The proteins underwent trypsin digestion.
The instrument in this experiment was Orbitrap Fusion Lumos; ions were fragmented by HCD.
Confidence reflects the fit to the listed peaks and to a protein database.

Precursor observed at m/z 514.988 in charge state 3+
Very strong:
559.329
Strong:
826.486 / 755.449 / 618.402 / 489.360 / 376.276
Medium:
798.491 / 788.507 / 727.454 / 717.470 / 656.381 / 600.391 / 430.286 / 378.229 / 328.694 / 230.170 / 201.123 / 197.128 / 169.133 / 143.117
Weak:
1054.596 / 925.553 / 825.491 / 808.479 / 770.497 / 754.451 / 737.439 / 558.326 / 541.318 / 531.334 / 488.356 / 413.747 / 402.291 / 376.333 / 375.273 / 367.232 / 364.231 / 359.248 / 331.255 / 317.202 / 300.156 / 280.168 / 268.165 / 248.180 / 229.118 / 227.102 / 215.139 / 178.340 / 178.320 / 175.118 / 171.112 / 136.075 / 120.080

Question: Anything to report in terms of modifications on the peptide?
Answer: The answer is yes: a TMT 6/10/11-plex tag on the N-terminus and a TMT 6/10/11-plex tag on K10.

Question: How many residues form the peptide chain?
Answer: 10 residues.

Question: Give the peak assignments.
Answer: 376.276 [y1 +K(tmt)], 489.360 [y2 +L], 618.402 [y3 +E], 717.470 [y4 +V], 788.507 [y5 +A], 317.202 [b1 +(tmt)-S], 430.286 [b2 +L], 559.329 [b3 +E], 656.381 [b4 +P], 755.449 [b5 +V], 826.486 [b6 +A], 925.553 [b7 +V], 1054.596 [b8 +E], 359.248 [y1-NH3], 600.391 [y3-H2O], 770.497 [y5-H2O], 541.318 [b3-H2O], 737.439 [b5-H2O], 808.479 [b6-H2O], 402.291 [a2], 531.334 [a3], 727.454 [a5], 798.491 [a6], 143.117 [internal VA-CO], 169.133 [internal PV-CO], 171.112 [internal VA], 197.128 [internal PV], 201.123 [internal VE-CO], 227.102 [internal EP], 229.118 [internal VE], 268.165 [internal PVA], 300.156 [internal AVE], 367.232 [internal PVAV], 230.170 [tag ion]

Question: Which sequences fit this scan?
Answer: (tmt)-SLEPVAVELK(tmt) (very high)

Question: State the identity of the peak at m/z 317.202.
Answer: m/z 317.202 is identified as b1, representing the first residue (S), charge 1+.

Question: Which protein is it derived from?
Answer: Phosphoglycerate kinase 1 (PGK1, P00558), residues 77 to 86.

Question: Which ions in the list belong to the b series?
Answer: b1, b2, b3, b4, b5, b6, b7 and b8.